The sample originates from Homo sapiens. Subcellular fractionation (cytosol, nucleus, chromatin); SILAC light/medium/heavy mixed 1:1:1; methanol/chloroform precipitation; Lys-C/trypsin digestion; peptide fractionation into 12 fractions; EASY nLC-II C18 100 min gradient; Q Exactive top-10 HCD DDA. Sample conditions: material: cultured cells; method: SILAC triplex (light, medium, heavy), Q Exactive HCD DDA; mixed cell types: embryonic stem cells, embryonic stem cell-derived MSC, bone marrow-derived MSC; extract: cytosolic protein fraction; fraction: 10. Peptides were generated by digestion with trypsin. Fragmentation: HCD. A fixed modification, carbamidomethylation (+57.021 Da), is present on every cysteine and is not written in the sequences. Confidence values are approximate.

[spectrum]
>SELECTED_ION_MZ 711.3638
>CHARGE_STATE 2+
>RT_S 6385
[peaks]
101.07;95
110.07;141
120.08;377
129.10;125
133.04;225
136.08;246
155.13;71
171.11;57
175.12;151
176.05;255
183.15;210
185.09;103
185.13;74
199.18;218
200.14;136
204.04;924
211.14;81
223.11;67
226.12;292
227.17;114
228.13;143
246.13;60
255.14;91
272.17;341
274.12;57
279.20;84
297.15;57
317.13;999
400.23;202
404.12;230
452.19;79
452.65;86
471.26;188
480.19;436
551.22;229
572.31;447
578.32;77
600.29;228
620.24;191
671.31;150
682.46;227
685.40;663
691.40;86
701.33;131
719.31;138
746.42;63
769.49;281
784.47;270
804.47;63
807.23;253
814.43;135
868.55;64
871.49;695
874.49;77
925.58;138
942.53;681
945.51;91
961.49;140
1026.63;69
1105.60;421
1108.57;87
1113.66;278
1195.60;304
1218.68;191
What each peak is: 175.12 (y1+); 272.17 (y2+); 400.23 (y3+); 471.26 (y4+); 572.31 (y5+); 685.40 (y6+); 784.47 (y7+); 871.49 (y8+); 942.53 (y9+); 1105.60 (y10+); 1218.68 (y11+); 204.04 (b1+); 317.13 (b2+); 480.19 (b3+); 551.22 (b4+); 255.14 (y2-NH3+); 620.24 (b5-H2O+); 719.31 (b6-H2O+); 176.05 (a1+); 452.19 (a3+); 226.12 (int. QP); 297.15 (int. AQP); 101.07 (imm Q); 133.04 (imm C(cam)); 136.08 (imm Y)
Peptide: [Carbamyl]-CLYASVLTAQPR [99%]
Mass error: -0.2 ppm | Explained intensity: 61% | Cleavages seen: 11 of 11 | Observed mass: 1420.713 Da | Stretches of unproven order: none